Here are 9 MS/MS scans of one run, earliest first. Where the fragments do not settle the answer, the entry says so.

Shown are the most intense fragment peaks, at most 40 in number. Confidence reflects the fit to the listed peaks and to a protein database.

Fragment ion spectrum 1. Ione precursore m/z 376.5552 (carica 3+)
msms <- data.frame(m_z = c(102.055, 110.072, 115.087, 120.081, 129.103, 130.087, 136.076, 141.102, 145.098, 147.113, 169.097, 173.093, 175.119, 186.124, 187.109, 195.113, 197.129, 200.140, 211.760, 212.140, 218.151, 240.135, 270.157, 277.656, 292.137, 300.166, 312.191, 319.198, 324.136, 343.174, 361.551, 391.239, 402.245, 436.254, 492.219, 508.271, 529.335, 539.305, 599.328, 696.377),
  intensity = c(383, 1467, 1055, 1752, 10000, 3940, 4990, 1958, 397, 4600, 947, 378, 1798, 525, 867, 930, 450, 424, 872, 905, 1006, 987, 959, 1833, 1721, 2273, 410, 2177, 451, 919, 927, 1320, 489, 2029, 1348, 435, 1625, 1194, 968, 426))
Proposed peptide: [Carbamidomethyl]-AKARDPITAK
Posterior probability: 0.60
Next best: AK[Carbamidomethyl]ARDPITAK [0.15]; something unlisted [0.25]
The peaks do not settle the modification site.
What each peak is (top candidate):
| m/z | ion |
|---|---|
| 120.081 | b2-18^2 |
| 129.103 | y1-18 |
| 130.087 | y1-17 |
| 147.113 | y1 |
| 200.140 | y2-18 |
| 218.151 | y2 |
| 240.135 | b2-17 |
| 300.166 | b5^2 |
| 312.191 | internal PIT |
| 319.198 | y3 |
| 343.174 | internal ARD |
| 436.254 | y8^2 |
| 529.335 | y5 |
| 599.328 | b5 |
| 696.377 | b6 |

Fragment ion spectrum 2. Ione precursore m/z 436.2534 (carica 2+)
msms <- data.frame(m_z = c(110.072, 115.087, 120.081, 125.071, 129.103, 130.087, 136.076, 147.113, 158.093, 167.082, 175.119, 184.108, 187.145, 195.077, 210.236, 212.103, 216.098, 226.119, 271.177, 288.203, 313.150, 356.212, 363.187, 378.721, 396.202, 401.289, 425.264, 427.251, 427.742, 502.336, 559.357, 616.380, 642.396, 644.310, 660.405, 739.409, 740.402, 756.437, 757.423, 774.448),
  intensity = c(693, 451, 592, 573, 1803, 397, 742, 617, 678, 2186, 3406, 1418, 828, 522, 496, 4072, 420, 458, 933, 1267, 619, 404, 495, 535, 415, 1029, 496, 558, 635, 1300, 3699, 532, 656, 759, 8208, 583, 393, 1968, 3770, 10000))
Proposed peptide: PNTGTLIR
Posterior probability: 0.99
What each peak is:
| m/z | ion |
|---|---|
| 158.093 | y1-17 |
| 175.119 | y1 |
| 184.108 | a2 |
| 195.077 | b2-17 |
| 212.103 | b2 |
| 216.098 | internal NT |
| 271.177 | y2-17 |
| 288.203 | y2 |
| 313.150 | b3 |
| 378.721 | y7-18^2 |
| 401.289 | y3 |
| 427.251 | precursor-18^2 |
| 427.742 | precursor-17^2 |
| 502.336 | y4 |
| 559.357 | y5 |
| 642.396 | y6-18 |
| 660.405 | y6 |
| 756.437 | y7-18 |
| 757.423 | y7-17 |
| 774.448 | y7 |

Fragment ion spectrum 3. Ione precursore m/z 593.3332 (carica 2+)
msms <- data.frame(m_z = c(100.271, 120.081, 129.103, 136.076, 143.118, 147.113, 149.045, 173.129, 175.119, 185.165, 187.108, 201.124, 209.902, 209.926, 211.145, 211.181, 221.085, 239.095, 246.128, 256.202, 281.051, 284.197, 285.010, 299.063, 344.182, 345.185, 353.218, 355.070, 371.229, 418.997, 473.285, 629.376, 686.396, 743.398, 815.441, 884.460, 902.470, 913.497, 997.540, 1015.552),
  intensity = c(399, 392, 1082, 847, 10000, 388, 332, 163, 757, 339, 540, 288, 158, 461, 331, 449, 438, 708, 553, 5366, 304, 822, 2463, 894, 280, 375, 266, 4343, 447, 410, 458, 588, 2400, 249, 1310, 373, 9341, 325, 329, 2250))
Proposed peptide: [Carbamidomethyl]-ILSEGGVAAGVR
Posterior probability: 0.85
Next best: something unlisted [0.15]
What each peak is:
| m/z | ion |
|---|---|
| 143.118 | a1 |
| 173.129 | internal LS-28 |
| 175.119 | y1 |
| 201.124 | internal LS |
| 256.202 | a2 |
| 284.197 | b2 |
| 353.218 | b3-18 |
| 371.229 | b3 |
| 473.285 | y5 |
| 629.376 | y7 |
| 686.396 | y8 |
| 815.441 | y9 |
| 884.460 | y10-18 |
| 902.470 | y10 |
| 997.540 | y11-18 |
| 1015.552 | y11 |

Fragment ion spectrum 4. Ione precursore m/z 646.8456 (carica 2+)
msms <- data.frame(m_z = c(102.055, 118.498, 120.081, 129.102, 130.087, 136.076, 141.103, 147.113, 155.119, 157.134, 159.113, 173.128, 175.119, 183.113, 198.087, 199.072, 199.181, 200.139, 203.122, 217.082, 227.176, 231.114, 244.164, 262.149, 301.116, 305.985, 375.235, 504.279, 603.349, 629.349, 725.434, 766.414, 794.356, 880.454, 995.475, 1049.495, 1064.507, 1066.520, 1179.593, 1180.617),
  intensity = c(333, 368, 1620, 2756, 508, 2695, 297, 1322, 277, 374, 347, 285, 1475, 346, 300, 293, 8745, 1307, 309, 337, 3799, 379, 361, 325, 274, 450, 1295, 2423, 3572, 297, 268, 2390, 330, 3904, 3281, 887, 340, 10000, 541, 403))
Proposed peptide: LLAN[Deamidated]NYVELSR
Posterior probability: 0.99
What each peak is:
| m/z | ion |
|---|---|
| 102.055 | immonium E |
| 136.076 | immonium Y |
| 175.119 | y1 |
| 199.181 | a2 |
| 227.176 | b2 |
| 262.149 | y2 |
| 301.116 | internal AN[Deamidated]N |
| 375.235 | y3 |
| 504.279 | y4 |
| 603.349 | y5 |
| 766.414 | y6 |
| 880.454 | y7 |
| 995.475 | y8 |
| 1049.495 | y9-17 |
| 1066.520 | y9 |
| 1179.593 | y10 |

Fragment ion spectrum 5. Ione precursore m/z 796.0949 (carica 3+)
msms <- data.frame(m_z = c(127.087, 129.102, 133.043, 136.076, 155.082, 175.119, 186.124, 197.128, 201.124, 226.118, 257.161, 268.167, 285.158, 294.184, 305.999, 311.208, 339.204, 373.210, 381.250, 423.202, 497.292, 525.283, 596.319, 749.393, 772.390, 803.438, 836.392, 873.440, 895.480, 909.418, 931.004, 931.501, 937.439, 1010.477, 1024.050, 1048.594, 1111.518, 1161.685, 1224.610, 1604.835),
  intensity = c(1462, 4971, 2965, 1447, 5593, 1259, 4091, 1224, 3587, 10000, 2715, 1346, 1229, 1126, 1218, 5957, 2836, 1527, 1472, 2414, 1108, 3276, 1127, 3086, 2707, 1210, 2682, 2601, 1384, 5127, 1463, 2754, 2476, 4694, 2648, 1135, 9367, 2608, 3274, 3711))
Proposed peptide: GPALWAGKPVALITTC[Carbamidomethyl]GYRPEK as its M+1 isotope
Posterior probability: 0.99
What each peak is:
| m/z | ion |
|---|---|
| 127.087 | a2 |
| 129.102 | y1-18 |
| 133.043 | immonium C(cam) |
| 136.076 | immonium Y |
| 155.082 | b2 |
| 186.124 | internal GK |
| 197.128 | internal PV |
| 226.118 | b3 |
| 257.161 | internal AGK |
| 268.167 | internal PVA |
| 311.208 | a4 |
| 339.204 | b4 |
| 373.210 | y3 |
| 381.250 | internal PVAL |
| 525.283 | b5 |
| 596.319 | b6 |
| 749.393 | y6 |
| 895.480 | y16^2 |
| 909.418 | y7 |
| 931.004 | y17^2 |
| 931.501 | y17^2 iso1 |
| 1010.477 | y8 |
| 1024.050 | y18^2 |
| 1048.594 | b11 |
| 1111.518 | y9 |
| 1161.685 | b12 |
| 1224.610 | y10 |
| 1604.835 | y14 |

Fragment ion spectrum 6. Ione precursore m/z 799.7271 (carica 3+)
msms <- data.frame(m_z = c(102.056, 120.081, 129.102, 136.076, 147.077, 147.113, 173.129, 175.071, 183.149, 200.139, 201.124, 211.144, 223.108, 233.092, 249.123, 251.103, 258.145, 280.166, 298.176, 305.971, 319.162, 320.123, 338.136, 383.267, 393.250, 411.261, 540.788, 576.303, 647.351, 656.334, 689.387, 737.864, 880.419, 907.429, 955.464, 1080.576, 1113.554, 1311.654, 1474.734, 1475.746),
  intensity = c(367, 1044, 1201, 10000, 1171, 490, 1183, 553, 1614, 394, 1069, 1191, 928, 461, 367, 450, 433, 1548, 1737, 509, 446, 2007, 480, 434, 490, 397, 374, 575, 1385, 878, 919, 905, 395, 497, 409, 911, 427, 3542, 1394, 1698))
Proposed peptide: SSYSSPISIYPTNFYIEKGDK as its M+1 isotope
Posterior probability: 0.90
What each peak is:
| m/z | ion |
|---|---|
| 102.056 | immonium E |
| 120.081 | immonium F |
| 129.102 | y1-18 |
| 136.076 | immonium Y |
| 147.077 | a2 |
| 147.113 | y1 |
| 173.129 | internal IS-28 |
| 175.071 | b2 |
| 183.149 | internal PI-28 |
| 201.124 | internal IS |
| 211.144 | internal PI |
| 223.108 | internal SY-28 |
| 233.092 | internal SY-18 |
| 251.103 | internal SY |
| 258.145 | internal EK |
| 280.166 | internal SPI-18 |
| 298.176 | internal SPI |
| 319.162 | y3 |
| 320.123 | b3-18 |
| 338.136 | b3 |
| 411.261 | internal PISI |
| 576.303 | y5 |
| 656.334 | y11^2 |
| 689.387 | y6 |
| 737.864 | y12^2 |
| 1113.554 | y9 |
| 1311.654 | y11 |
| 1474.734 | y12 |
| 1475.746 | y12 iso1 |

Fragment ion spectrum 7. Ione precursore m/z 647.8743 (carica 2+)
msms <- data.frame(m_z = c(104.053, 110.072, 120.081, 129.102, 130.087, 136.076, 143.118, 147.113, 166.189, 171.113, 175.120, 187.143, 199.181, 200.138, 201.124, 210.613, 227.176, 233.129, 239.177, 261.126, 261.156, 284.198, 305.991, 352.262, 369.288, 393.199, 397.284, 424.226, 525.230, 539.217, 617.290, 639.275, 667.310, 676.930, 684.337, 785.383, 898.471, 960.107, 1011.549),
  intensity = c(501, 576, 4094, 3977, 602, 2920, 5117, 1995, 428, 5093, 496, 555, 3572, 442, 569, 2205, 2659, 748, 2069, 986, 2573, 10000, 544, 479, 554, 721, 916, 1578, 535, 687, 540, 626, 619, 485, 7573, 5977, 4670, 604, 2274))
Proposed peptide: GLLIITPYYNK
Posterior probability: 0.99
What each peak is:
| m/z | ion |
|---|---|
| 129.102 | y1-18 |
| 130.087 | y1-17 |
| 136.076 | immonium Y |
| 143.118 | a2 |
| 147.113 | y1 |
| 171.113 | b2 |
| 199.181 | internal LL-28 |
| 227.176 | internal LL |
| 233.129 | internal PY-28 |
| 261.126 | internal PY |
| 261.156 | y2 |
| 284.198 | b3 |
| 369.288 | a4 |
| 393.199 | y6^2 |
| 397.284 | b4 |
| 424.226 | y3 |
| 667.310 | y5-17 |
| 684.337 | y5 |
| 785.383 | y6 |
| 898.471 | y7 |
| 1011.549 | y8 |

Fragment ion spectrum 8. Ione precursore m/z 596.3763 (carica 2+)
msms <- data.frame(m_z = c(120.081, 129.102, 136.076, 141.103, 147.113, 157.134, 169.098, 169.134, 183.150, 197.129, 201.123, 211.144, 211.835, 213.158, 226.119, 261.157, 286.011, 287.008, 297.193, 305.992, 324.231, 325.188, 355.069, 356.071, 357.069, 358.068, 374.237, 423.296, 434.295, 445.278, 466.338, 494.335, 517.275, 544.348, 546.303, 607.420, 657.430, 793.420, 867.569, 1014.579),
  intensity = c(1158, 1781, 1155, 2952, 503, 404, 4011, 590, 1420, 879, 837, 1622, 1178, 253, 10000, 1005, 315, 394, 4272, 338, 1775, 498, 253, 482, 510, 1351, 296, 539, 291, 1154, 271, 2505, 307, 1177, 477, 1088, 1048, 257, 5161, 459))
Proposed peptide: [Delta:H(2)C(2)]-AAGVPLIVAINK
Posterior probability: 0.85
Next best: something unlisted [0.15]
What each peak is:
| m/z | ion |
|---|---|
| 129.102 | y1-18 |
| 141.103 | a2 |
| 147.113 | y1 |
| 169.098 | b2 |
| 169.134 | internal VP-28 |
| 183.150 | internal PL-28 |
| 197.129 | internal VP |
| 211.144 | internal PL |
| 226.119 | b3 |
| 261.157 | y2 |
| 297.193 | a4 |
| 324.231 | internal PLI |
| 325.188 | b4 |
| 374.237 | y3 |
| 423.296 | internal VPLI |
| 445.278 | y4 |
| 494.335 | internal PLIVA |
| 544.348 | y5 |
| 607.420 | internal PLIVAI |
| 657.430 | y6 |
| 867.569 | y8 |

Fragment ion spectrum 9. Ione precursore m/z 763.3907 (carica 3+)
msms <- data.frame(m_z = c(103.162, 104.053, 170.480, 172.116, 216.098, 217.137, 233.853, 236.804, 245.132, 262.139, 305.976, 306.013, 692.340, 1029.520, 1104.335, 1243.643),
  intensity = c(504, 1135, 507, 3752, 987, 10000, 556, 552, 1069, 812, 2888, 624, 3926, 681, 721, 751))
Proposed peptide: MISQNEIDILTHSLPFWDK as its M+1 isotope
Posterior probability: 0.85
Next best: something unlisted [0.15]
What each peak is:
| m/z | ion |
|---|---|
| 104.053 | immonium M |
| 216.098 | y3-17^2 |
| 217.137 | a2 |
| 245.132 | b2 |
| 262.139 | y2 |
| 692.340 | y5 |
| 1029.520 | y8 |
| 1243.643 | y10 |

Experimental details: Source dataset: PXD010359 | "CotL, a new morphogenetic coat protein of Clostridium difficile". Species of origin: Clostridioides difficile 630. Conditions of this sample: strain: 630; material: spores; extract: total spore proteins, urea 8 M. Digest: trypsin. Setup: Q Exactive HF, HCD.